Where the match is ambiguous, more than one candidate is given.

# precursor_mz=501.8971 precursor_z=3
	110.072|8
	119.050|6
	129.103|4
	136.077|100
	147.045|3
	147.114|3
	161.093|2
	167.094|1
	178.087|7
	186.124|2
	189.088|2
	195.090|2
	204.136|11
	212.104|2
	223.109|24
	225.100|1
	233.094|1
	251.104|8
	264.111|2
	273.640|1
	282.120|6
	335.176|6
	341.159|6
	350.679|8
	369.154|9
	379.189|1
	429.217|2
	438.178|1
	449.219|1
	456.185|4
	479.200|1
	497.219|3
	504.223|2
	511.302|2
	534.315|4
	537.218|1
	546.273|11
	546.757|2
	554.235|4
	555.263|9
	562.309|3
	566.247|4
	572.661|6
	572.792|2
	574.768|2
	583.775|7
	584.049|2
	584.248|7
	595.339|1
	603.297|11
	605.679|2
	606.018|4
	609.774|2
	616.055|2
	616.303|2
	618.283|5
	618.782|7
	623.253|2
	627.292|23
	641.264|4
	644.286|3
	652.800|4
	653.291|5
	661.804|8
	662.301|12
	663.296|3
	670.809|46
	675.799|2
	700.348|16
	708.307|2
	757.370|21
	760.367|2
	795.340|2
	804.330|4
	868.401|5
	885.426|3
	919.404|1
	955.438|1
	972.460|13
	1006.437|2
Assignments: H immonium (110.072), y(1)-H2O (129.103), Y immonium (136.077), y(1) (147.114), int(GH-CO) (167.094), y(2)-H2O (186.124), int(GH) (195.090), y(2) (204.136), int(PN) (212.104), a(2) (223.109), int(HS) (225.100), b(2)-H2O (233.094), b(2) (251.104), int(SGH-H2O) (264.111), y(5)^2+ (273.640), int(SGH) (282.120), y(3) (335.176), y(7)^2+ (350.679), int(SSGH) (369.154), y(8)^2+ (379.189), y(4) (449.219), int(PGPNM) (497.219), y(5) (546.273), y(11)-NH3^2+ (546.757), y(11)^2+ (555.263), y(12)-H2O^2+ (574.768), y(12)^2+ (583.775), y(6) (603.297), y(13)-H2O^2+ (618.283), y(13)-NH3^2+ (618.782), y(13)^2+ (627.292), y(14)-H2O^2+ (661.804), y(14)-NH3^2+ (662.301), y(14)^2+ (670.809), y(7) (700.348), y(8) (757.370), b(8) (804.330), y(9)-NH3 (868.401), y(9) (885.426), y(10)-NH3 (955.438), y(10) (972.460)
Matches: {"YSSGHSQGPGPNMGK": "near certain, 99%"}
Theoretical neutral mass: 1502.6572 Da
Precursor mass error: +8.1 ppm
Share of listed intensity explained: 78%
From protein: Apelin receptor (APLNR, P35414)
Taxon: Homo sapiens
Order taken from the database: none

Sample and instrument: This one is from Homo sapiens. Fragmentation = HCD.